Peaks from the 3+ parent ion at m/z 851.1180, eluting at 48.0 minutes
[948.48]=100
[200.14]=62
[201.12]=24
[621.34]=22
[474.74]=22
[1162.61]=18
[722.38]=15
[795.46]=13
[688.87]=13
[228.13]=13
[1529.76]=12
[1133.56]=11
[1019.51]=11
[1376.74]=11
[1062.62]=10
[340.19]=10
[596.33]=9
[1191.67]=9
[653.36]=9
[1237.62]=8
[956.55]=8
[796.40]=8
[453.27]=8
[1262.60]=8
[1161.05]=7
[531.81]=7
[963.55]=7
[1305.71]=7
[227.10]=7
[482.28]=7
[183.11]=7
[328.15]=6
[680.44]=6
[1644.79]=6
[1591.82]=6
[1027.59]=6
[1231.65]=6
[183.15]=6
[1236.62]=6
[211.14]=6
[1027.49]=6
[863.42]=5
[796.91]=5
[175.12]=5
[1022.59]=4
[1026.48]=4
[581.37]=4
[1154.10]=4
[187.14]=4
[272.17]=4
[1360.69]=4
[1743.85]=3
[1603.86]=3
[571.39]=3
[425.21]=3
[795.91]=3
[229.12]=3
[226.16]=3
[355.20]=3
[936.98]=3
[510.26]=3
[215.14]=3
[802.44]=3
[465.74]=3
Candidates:
  NIPLEIKVDPAVENAPETPVYSR	confident, 99%
Chemical formula: C114H183N29O37; Precursor error: -0.3 ppm; Bond coverage: 12 of 22; Measured neutral mass: 2550.332 Da; Residues the ladder does not order: N1-I2, P3-K7, P10-V12, P16-E17, P19-V20, Y21-S22
Fragment annotation: 175.12 = y1 | 425.21 = y3 | 621.34 = y5 | 722.38 = y6 | 948.48 = y8 | 474.74 = y8^2 | 1019.51 = y9 | 510.26 = y9^2 | 1133.56 = y10 | 1262.60 = y11 | 1529.76 = y14 | 1644.79 = y15 | 1743.85 = y16 | 1162.61 = y21^2 | 228.13 = b2 | 1022.59 = b9 | 1603.86 = b15 | 802.44 = b15^2 | 465.74 = y8-H2O^2 | 863.42 = y16-H2O^2 | 1154.10 = y21-NH3^2 | 200.14 = a2 | 183.15 = int. IP-CO | 201.12 = int. VE-CO | 211.14 = int. IP | 227.10 = int. PE | 229.12 = int. VE | 328.15 = int. PET | 340.19 = int. PLE | 453.27 = int. IPLE | 581.37 = int. PLEIK | 680.44 = int. PLEIKV

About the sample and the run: The sample was taken from Synechocystis sp. PCC 6803 substr. GT-I. The proteins underwent trypsin digestion. Instrument: Q Exactive HF, HCD.